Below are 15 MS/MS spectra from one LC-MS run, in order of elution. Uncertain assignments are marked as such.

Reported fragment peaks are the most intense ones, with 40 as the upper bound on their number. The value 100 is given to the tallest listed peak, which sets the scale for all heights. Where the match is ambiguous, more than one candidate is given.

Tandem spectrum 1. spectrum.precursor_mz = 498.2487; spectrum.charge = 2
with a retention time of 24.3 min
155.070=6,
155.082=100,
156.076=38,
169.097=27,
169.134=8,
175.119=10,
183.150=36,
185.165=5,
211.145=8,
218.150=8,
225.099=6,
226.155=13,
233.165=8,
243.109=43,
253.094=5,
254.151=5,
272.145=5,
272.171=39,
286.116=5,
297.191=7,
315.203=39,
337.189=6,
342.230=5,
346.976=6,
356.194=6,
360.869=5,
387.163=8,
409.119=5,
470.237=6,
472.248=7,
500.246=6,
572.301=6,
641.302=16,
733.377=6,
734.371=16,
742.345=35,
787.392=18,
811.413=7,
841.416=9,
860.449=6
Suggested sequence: GPVTGNNISH
Confidence in the match: almost certain, 99%
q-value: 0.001
Fragment annotation:
155.082  b2
156.076  y1
225.099  y2-H2O
226.155  a3
243.109  y2
254.151  b3
286.116  internal GNN
337.189  b4-H2O
356.194  y3
387.163  internal TGNN
470.237  y4
641.302  y6
742.345  y7
841.416  y8

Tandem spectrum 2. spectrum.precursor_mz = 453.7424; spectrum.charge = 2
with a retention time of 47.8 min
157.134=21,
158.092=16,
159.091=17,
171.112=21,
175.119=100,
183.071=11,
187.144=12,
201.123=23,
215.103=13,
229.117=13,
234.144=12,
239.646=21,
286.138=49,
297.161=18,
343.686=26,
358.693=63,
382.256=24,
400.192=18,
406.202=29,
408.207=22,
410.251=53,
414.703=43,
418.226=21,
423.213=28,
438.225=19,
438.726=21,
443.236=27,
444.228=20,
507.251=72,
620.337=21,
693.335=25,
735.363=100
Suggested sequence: GIDITSSGR selected as M+1
Confidence in the match: highly likely, 90%
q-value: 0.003
Fragment annotation:
158.092  y1-NH3
171.112  b2
175.119  y1
201.123  internal ID-CO
229.117  internal ID
286.138  b3
406.202  y4
444.228  p-H2O²⁺
507.251  y5
620.337  y6
735.363  y7

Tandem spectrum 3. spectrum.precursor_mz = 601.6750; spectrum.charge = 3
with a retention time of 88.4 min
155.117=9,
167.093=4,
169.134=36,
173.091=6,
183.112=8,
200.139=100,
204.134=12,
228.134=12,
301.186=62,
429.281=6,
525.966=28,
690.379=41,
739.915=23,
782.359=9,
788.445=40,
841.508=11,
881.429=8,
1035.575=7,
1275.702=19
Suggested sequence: NIPVGSTVH(cam)GIELKPGK
Confidence in the match: more likely than not, 70%
Runners-up: anything else [less likely, 30%]
Fragment annotation:
200.139  a2
204.134  y2
228.134  b2
301.186  y3
429.281  y4
525.966  y15³⁺
690.379  y13²⁺
739.915  y14²⁺
788.445  y15²⁺
841.508  y8

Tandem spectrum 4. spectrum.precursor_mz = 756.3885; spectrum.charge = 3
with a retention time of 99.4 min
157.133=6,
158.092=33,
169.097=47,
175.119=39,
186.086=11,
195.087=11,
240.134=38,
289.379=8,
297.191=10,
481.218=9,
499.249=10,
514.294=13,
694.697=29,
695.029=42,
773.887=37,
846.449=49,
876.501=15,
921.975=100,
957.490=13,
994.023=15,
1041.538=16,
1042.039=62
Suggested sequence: NAPAAPAKPAAPAAEAPIFAAGDR plus a sodium ion in place of a proton (+21.982 Da), site not determined
Confidence in the match: about even, 40%
Runners-up: anything else [about even, 60%]
Fragment annotation:
158.092  a2
169.097  internal AP
175.119  y1
186.086  b2
240.134  internal APA
297.191  internal PAK
694.697  y22³⁺
695.029  y22³⁺ M+1
773.887  y16²⁺
846.449  y8
921.975  y19²⁺
957.490  y20²⁺
1041.538  y22²⁺

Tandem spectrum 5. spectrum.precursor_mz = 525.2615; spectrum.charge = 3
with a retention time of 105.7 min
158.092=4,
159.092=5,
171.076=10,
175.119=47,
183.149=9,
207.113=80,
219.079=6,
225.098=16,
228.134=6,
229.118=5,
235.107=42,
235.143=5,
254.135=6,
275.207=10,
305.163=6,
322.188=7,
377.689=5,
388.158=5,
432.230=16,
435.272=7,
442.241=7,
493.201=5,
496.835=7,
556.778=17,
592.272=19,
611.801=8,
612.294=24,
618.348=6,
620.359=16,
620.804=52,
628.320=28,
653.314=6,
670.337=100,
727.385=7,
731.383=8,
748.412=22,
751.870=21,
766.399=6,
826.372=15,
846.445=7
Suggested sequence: AYVQQVDQGQIFR plus a sodium ion in place of a proton (+21.982 Da), site not determined
Confidence in the match: highly likely, 90%
Fragment annotation:
158.092  y1-NH3
175.119  y1
207.113  a2
228.134  internal VQ
235.107  b2
305.163  y2-NH3
322.188  y2
435.272  y3
493.201  internal QQVD(na)
556.778  y9²⁺
611.801  y10-H2O²⁺
612.294  y10-NH3²⁺
620.359  y5
620.804  y10²⁺
670.337  y11²⁺
731.383  y6-NH3
748.412  y6
751.870  y12²⁺
826.372  b7

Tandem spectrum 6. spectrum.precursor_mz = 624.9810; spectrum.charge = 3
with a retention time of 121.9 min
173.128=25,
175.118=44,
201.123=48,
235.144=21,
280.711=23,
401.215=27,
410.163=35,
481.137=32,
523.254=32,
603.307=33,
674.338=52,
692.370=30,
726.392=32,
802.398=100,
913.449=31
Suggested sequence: ENTTIIDGAGVQADIEAR
Confidence in the match: less likely, 20%
Runners-up: LLQSTADVAGDQAE(cam)EIR [less likely, 20%]; LLQSTADVAGDQAEE(cam)IR [less likely, 20%]; anything else [about even, 40%]
Fragment annotation (top candidate):
175.118  y1
603.307  y5
674.338  y6
802.398  y7

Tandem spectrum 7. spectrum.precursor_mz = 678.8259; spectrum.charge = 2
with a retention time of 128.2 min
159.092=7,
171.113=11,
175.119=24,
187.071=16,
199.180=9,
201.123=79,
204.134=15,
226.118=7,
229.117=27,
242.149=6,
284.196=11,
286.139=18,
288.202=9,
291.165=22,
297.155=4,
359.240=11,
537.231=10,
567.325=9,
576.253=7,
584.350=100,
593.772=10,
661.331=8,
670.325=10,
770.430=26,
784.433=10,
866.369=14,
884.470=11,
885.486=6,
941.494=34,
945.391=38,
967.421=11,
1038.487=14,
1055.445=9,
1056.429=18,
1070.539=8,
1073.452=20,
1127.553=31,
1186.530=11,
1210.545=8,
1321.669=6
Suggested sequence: GLIQGMEDTVSGK + a sodium ion in place of a proton (+21.982 Da) (site open)
Confidence in the match: highly likely, 90%
Fragment annotation:
171.113  b2
204.134  y2
284.196  b3
291.165  y3
537.231  y10²⁺
593.772  y11²⁺
866.369  b8
945.391  y9
967.421  b9
1055.445  y10-H2O
1056.429  y10-NH3
1073.452  y10
1186.530  y11
1210.545  b12

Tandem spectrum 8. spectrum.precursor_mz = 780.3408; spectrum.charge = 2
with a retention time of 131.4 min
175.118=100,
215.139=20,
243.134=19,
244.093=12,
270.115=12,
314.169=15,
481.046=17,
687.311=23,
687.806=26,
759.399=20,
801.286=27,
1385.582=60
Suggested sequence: GEGMAFADLQEVDR and a sodium ion in place of a proton (+21.982 Da), position not fixed by the fragments
Confidence in the match: about even, 40%
Runners-up: anything else [about even, 60%]
Fragment annotation:
175.118  y1
244.093  b3
687.311  y12²⁺
759.399  y6
801.286  b8

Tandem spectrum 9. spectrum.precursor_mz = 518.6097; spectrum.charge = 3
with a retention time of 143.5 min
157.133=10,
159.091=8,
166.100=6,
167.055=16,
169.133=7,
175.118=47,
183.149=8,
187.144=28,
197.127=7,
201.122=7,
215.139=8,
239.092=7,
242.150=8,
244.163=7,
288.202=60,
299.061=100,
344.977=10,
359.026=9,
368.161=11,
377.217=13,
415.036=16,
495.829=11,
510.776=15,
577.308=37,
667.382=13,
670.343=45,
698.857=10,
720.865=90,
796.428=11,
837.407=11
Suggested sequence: unknown

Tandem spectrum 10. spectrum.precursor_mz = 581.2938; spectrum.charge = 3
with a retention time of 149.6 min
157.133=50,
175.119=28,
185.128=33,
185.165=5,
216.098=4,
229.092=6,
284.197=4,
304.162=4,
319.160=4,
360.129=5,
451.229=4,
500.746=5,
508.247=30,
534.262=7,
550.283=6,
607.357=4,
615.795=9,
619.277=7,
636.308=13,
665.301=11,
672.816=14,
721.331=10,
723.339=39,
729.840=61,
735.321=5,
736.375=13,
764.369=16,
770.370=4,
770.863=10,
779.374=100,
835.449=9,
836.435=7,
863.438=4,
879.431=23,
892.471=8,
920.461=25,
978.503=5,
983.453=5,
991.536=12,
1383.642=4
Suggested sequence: none found

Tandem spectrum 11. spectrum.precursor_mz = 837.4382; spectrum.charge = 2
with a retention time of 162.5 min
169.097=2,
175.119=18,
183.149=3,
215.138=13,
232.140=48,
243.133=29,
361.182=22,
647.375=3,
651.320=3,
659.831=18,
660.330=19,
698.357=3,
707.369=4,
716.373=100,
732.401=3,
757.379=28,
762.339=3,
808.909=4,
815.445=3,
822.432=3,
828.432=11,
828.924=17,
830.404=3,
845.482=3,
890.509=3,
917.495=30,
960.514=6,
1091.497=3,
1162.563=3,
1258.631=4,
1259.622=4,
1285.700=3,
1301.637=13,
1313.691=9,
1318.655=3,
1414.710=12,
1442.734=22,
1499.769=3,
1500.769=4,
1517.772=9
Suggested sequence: IELPLSLEPGLEEGR with a sodium ion in place of a proton (+21.982 Da); the site is not settled
Confidence in the match: highly likely, 90%
Fragment annotation:
175.119  y1
215.138  a2
232.140  y2
243.133  b2
361.182  y3
651.320  y12-NH3²⁺
659.831  y12²⁺
660.330  y6
707.369  y13-H2O²⁺
716.373  y13²⁺
757.379  y7
828.432  p-H2O²⁺
828.924  p-NH3²⁺
917.495  b8
1091.497  y10-NH3
1285.700  a12
1301.637  y12-NH3
1313.691  b12
1318.655  y12
1414.710  y13-NH3
1442.734  b13

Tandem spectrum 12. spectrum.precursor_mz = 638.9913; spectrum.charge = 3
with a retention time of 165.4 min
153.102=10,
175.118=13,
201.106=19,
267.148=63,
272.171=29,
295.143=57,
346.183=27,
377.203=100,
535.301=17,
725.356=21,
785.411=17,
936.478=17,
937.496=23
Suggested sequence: FFVAPMGEVGEVLHEPR selected as M+1
Confidence in the match: highly likely, 90%
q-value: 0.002
Fragment annotation:
175.118  y1
267.148  a2
272.171  y2
295.143  b2
725.356  y13²⁺
936.478  y8

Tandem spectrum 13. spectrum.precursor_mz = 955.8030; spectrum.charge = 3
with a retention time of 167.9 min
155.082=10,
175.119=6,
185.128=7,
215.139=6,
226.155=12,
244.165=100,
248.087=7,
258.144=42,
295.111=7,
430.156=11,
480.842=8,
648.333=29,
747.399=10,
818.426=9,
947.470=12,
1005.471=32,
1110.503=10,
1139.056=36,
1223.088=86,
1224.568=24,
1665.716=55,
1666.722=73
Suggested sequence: SGLYPAPGLPSGLGSEGAGEVEAVGSEVTR plus a sodium ion in place of a proton (+21.982 Da), site not determined
Confidence in the match: about even, 40%
Runners-up: anything else [about even, 60%]
Fragment annotation:
155.082  internal PG
175.119  y1
258.144  b3
648.333  y6
747.399  y7
818.426  y8
947.470  y9
1005.471  y21²⁺
1139.056  y24²⁺
1223.088  y26²⁺

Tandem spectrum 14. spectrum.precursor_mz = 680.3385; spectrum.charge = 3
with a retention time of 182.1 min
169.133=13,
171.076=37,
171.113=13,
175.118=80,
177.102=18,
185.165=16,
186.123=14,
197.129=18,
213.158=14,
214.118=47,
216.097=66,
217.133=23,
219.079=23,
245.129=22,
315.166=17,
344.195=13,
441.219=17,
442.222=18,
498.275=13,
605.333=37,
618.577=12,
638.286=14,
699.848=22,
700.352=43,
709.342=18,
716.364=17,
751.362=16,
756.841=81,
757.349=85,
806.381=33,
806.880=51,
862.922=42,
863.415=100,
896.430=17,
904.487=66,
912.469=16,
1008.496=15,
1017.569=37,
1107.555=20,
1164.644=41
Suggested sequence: SGAVLVGMLNPFDNENIAR with a sodium ion in place of a proton (+21.982 Da) (unlocalised)
Confidence in the match: about even, 40%
Runners-up: anything else [about even, 60%]
Fragment annotation:
175.118  y1
216.097  b3
315.166  b4
716.364  y6
756.841  y13²⁺
757.349  y13²⁺ M+1
806.381  y14²⁺
806.880  y14²⁺ M+1
862.922  y15²⁺

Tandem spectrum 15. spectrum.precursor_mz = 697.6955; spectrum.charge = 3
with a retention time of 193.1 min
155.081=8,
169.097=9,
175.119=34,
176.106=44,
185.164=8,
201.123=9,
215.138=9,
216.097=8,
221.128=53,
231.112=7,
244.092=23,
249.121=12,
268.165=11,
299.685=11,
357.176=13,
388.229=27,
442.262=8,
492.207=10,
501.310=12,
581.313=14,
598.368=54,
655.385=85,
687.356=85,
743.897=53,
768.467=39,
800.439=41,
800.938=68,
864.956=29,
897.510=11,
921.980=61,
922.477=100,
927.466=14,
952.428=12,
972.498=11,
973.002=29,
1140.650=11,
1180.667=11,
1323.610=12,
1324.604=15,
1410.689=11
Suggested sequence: FTNELIPDLEELGPLVNR plus a sodium ion in place of a proton (+21.982 Da), site not determined
Confidence in the match: highly likely, 90%
Fragment annotation:
155.081  internal GP
175.119  y1
216.097  internal TN
221.128  a2
231.112  b2-H2O
244.092  internal NE
249.121  b2
268.165  internal LGP
299.685  y5²⁺
357.176  internal NEL
388.229  y3
492.207  b4
501.310  y4
581.313  y10²⁺
598.368  y5
655.385  y6
687.356  y12²⁺
743.897  y13²⁺
768.467  y7
800.439  y14²⁺
800.938  y14²⁺ M+1
864.956  y15²⁺
897.510  y8
921.980  y16²⁺
922.477  y16²⁺ M+1
972.498  y17²⁺
1323.610  b11
1324.604  b11 M+1

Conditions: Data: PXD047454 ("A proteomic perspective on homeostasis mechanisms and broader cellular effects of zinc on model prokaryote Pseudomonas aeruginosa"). Organism of origin: Pseudomonas aeruginosa PAO1. Recorded for this sample: material: cells; medium: M9 minimal medium; time: 16 h (mid-log phase). The proteins had been digested by trypsin. Recorded on Q Exactive.